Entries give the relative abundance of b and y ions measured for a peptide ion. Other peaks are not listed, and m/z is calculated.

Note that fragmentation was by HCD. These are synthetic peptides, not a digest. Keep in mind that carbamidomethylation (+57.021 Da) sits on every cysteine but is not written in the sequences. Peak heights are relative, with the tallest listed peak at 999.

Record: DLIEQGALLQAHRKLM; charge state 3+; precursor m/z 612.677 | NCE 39
150.058 120 (y1)
229.118 999 (b2)
263.142 60 (y2)
342.202 170 (b3)
391.237 100 (y3)
471.245 90 (b4)
498.792 170 (y8++)
547.338 310 (y4)
555.334 150 (y9++)
590.853 110 (y10++)
619.364 320 (y11++)
683.393 220 (y12++)
684.397 500 (y5)
747.914 290 (y13++)
755.435 629 (y6)
804.456 180 (y14++)
883.493 739 (y7)
996.577 589 (y8)
1109.661 300 (y9)
1180.698 110 (y10)
1237.720 240 (y11)

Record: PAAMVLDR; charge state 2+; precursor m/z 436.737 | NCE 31
169.097 440 (b2)
175.119 370 (y1)
240.134 290 (b3)
290.146 30 (y2)
371.175 60 (b4)
403.230 120 (y3)
502.298 250 (y4)
633.339 350 (y5)
704.376 999 (y6)
775.413 899 (y7)

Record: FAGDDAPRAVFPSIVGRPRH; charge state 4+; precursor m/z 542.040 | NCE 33
156.077 107 (y1)
219.113 140 (b2)
409.231 21 (y3)
509.799 21 (y9++)
530.311 32 (y14+++)
553.990 247 (y15+++)
583.333 21 (y10++)
592.332 226 (y16+++)
622.353 21 (y5)
630.675 54 (y17+++)
649.682 999 (y18+++)
668.386 32 (y12++)
673.361 741 (y19+++)
1000.485 21 (b10)

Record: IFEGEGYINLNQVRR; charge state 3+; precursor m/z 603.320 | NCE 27
175.119 10 (y1)
261.160 180 (b2)
390.202 20 (b3)
450.262 20 (y7++)
506.804 30 (y8++)
588.336 20 (y9++)
616.847 160 (y10++)
681.368 50 (y11++)
709.879 480 (y12++)
774.400 999 (y13++)
847.934 360 (y14++)

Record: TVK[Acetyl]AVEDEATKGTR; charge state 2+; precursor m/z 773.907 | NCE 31
201.123 60 (b2)
333.188 90 (y3)
371.229 380 (b3)
442.266 300 (b4)
461.283 60 (y4)
588.796 90 (y11++)
633.368 110 (y6)
673.849 999 (y12++)
723.383 90 (y13++)
762.410 110 (y7)
877.437 310 (y8)
1006.480 629 (y9)
1105.548 669 (y10)
1176.585 879 (y11)
1346.691 350 (y12)

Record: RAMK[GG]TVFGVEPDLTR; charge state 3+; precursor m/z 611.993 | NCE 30
175.119 90 (y1)
276.167 60 (y2)
301.169 150 (y5++)
351.689 40 (b5++)
359.186 140 (b3)
389.251 150 (y3)
401.224 70 (b6++)
443.735 20 (y8++)
474.758 50 (b7++)
503.269 60 (b8++)
504.278 90 (y4)
517.269 20 (y9++)
552.803 40 (b9++)
601.324 999 (b4)
617.327 40 (y11++)
702.372 130 (b5)
723.364 20 (b12++)
730.373 340 (y6)
801.440 220 (b6)
829.441 140 (y7)
830.430 60 (b14++)
886.463 480 (y8)
948.508 60 (b7)
1005.530 80 (b8)
1033.531 400 (y9)
1104.598 40 (b9)
1132.600 20 (y10)
1233.641 40 (b10)

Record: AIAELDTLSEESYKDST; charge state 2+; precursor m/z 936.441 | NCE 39
120.066 30 (y1)
185.128 999 (b2)
207.098 20 (y2)
256.166 460 (b3)
385.208 220 (b4)
450.219 340 (y4)
498.292 20 (b5)
613.283 70 (y5)
700.315 60 (y6)
714.367 10 (b7)
829.357 30 (y7)
958.400 20 (y8)
1045.432 50 (y9)
1259.564 10 (y11)
1374.591 20 (y12)